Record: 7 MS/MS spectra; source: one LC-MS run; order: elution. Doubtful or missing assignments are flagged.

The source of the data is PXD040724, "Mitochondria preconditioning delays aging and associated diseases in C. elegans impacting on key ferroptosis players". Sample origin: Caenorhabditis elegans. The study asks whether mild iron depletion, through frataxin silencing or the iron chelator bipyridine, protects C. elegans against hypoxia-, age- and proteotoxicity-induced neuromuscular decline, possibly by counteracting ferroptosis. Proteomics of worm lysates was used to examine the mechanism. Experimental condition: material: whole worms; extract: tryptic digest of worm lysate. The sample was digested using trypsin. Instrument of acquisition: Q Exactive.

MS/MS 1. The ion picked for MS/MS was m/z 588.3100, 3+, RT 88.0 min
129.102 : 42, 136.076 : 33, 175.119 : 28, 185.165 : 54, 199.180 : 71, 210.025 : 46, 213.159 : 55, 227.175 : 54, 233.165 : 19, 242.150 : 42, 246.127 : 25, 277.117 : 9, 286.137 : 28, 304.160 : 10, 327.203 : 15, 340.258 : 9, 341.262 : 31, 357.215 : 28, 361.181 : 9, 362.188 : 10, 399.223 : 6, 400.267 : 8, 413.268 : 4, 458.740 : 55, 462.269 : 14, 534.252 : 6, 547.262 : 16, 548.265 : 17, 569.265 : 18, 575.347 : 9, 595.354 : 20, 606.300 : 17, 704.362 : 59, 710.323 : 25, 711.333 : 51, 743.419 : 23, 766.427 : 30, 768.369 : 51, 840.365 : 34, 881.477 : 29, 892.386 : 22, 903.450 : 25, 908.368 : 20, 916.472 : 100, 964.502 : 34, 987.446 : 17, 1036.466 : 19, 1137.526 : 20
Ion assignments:
175.119 y1 +R
304.160 y2 +E
534.252 y4 +TE
908.368 y7 +NEM
1036.466 y8 +K
1137.526 y9 +T
569.265 y9^2
768.369 y13^2
227.175 b2 +IL
399.223 b4 +DG
199.180 a2
Top hit: ILDGLITKNEMTEER as its M+1 isotope 99%
Cleavages seen: 8 of 14 | Protein's organism: Caenorhabditis elegans | Observed mass: 1761.908 Da (M+1 peak) | Order taken from the database: D3-G4, N9-M11, T12-E13

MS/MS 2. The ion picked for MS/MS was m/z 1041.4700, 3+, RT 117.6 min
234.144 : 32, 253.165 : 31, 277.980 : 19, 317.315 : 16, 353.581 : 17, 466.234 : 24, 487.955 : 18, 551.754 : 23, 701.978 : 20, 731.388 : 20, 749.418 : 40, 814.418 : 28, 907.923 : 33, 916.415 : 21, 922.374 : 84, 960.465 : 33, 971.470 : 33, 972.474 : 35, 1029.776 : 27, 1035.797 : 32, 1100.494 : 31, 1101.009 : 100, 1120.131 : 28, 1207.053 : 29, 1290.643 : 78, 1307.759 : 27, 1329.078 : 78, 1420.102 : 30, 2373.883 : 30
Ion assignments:
234.144 y2 +SK
466.234 y4 +TM
922.374 y8
814.418 b7
1290.643 b11
971.470 b16^2
1100.494 b18^2 +EE
253.165 b2-NH3
Top hit: IRPFNADVYVDWAEHQEEPDEDTMSK as its M+1 isotope 55%
Observed mass: 3121.388 Da (M+1 peak)

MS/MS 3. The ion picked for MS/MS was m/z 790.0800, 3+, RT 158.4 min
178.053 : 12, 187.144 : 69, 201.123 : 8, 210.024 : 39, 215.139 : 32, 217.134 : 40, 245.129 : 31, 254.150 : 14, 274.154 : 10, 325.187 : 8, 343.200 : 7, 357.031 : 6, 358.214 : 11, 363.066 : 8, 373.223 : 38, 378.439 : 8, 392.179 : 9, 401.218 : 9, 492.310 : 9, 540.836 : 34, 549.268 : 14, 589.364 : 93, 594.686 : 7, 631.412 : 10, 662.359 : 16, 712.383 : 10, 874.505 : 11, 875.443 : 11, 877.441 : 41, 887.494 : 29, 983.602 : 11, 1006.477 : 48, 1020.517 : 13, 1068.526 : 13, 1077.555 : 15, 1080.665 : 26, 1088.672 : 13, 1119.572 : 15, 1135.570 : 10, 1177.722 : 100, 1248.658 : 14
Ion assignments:
549.268 y4
662.359 y5 +I
877.441 y7 +SQ
1006.477 y8 +E
1119.572 y9 +L
215.139 b2 +TI
343.200 b3 +Q
1135.570 b10
1248.658 b11 +L
1068.526 y18-NH3^2
325.187 b3-H2O
187.144 a2
Top hit: TIQDFTDKVSLLESQIC[+57.0215]ELK as its M+1 isotope 90%
Cleavages seen: 8 of 19 | Protein's organism: Caenorhabditis elegans | Observed mass: 2367.218 Da (M+1 peak) | Order taken from the database: T1-I2, D4-S10, S14-Q15, C17-K20

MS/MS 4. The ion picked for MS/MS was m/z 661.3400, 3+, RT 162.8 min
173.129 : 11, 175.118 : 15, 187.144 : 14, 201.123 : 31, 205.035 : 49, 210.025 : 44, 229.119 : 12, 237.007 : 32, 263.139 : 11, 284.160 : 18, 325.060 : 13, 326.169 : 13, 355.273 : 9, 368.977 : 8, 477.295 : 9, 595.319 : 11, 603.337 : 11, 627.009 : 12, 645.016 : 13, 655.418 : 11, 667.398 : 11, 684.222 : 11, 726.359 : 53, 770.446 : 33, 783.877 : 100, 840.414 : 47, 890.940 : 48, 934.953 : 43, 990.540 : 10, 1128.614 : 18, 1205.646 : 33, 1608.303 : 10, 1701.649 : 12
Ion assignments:
175.118 y1 +R
595.319 y10^2
726.359 y12^2 +MM
783.877 y13^2 +D
840.414 y14^2 +I
890.940 y15^2 +T
201.123 b2 +LS
284.160 b3-H2O
173.129 a2
229.119 internal-ID
Top hit: LSTIDMMMEIGVESLRR as its M+1 isotope 90%
Cleavages seen: 6 of 16 | Protein's organism: Caenorhabditis elegans | Observed mass: 1980.998 Da (M+1 peak) | Order taken from the database: L1-S2, M8-R16

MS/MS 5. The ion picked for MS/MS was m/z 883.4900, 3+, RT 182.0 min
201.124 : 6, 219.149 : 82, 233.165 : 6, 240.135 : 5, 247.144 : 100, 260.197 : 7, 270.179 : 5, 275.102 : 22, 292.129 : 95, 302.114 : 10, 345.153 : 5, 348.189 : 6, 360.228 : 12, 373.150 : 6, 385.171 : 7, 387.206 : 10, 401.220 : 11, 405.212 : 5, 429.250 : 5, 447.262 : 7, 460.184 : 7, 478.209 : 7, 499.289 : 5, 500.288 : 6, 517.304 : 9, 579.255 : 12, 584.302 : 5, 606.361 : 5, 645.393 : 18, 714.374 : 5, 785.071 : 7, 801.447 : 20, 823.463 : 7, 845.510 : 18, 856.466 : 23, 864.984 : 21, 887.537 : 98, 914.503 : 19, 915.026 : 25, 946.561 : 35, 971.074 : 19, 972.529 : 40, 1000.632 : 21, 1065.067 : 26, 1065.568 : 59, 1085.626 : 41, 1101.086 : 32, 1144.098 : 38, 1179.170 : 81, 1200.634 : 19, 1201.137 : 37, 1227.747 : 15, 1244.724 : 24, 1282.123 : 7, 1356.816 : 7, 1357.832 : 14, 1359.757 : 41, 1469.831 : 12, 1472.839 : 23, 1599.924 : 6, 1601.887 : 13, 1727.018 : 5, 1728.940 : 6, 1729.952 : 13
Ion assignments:
260.197 y2 +IK
606.361 y6
887.537 y9 +PIA
1000.632 y10 +I
1356.816 y13 +EVK
1727.018 y16 +QEL
971.074 y18^2 +TL
1085.626 y20^2 +TQ
292.129 b2 +YQ
478.209 b3 +W
579.255 b4 +T
275.102 b2-NH3
Top hit: YQWTQTLQELEVKIPIAAGFAIK as its M+1 isotope 90%
Cleavages seen: 10 of 22 | Protein's organism: Caenorhabditis elegans | Observed mass: 2647.448 Da (M+1 peak) | Order taken from the database: Y1-Q2, T6-L7, Q8-L10, E11-K13, P15-A17, A18-A21, I22-K23

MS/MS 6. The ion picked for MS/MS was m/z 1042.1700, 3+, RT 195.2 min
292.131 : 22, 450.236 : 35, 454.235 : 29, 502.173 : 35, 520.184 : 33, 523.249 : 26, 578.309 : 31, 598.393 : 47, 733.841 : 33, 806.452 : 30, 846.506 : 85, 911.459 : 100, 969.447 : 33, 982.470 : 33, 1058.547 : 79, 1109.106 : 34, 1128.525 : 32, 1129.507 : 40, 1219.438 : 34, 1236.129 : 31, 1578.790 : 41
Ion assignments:
450.236 y4
911.459 y8
1058.547 y9 +F
Top hit: IANENASRDPVIYYWC[+57.0215]LFYAVQTAMK as its M+1 isotope 25%; IAN[+0.9840]ENASRDPVIYYWC[+57.0215]LFYAVQTAMK 20%; IANEN[+0.9840]ASRDPVIYYWC[+57.0215]LFYAVQTAMK 15%
The extra dalton could be deamidation or an isotope peak.
Observed mass: 3123.488 Da (M+1 peak)

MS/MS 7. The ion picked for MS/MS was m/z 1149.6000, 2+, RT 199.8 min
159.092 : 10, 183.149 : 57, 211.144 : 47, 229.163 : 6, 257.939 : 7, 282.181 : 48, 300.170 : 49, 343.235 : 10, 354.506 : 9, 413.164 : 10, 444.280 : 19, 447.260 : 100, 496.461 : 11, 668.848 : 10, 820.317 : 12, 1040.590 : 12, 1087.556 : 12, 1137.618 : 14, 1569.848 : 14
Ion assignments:
343.235 y3 +PVK
444.280 y4 +T
1137.618 y10
1569.848 y14
300.170 b2 +IW
447.260 internal-VFTV
159.092 imm. W
Top hit: IWISN[+0.9840]GGFADVFTVFAQTPVK 50%; IWISNGGFADVFTVFAQTPVK as its M+1 isotope 40%
The extra dalton could be deamidation or an isotope peak.
Protein's organism: Caenorhabditis elegans | Observed mass: 2297.185 Da